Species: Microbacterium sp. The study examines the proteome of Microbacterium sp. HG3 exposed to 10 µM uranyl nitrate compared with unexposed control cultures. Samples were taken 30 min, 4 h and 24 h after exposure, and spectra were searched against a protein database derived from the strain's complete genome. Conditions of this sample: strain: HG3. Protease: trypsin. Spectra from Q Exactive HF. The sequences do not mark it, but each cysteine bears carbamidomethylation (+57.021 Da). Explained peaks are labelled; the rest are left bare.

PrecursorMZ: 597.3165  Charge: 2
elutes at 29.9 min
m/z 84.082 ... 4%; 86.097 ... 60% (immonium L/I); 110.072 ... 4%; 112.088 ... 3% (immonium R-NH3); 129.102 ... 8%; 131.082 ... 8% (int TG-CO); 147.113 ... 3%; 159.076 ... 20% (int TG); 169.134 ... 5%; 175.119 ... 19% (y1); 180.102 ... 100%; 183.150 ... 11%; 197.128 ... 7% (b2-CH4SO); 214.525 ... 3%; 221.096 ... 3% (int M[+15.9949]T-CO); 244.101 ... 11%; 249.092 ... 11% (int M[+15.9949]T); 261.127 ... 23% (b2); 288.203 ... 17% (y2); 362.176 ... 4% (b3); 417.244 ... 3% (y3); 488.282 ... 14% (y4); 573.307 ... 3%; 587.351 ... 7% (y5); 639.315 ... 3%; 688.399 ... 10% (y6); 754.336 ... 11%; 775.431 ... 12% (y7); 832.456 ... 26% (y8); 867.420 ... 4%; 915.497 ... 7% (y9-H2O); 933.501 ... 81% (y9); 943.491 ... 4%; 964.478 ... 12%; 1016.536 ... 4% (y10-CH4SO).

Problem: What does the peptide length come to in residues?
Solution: It contains 11 residues.

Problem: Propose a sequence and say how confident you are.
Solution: IM[+15.9949]TGSTVAELR
How sure: 99%
Next best: nothing close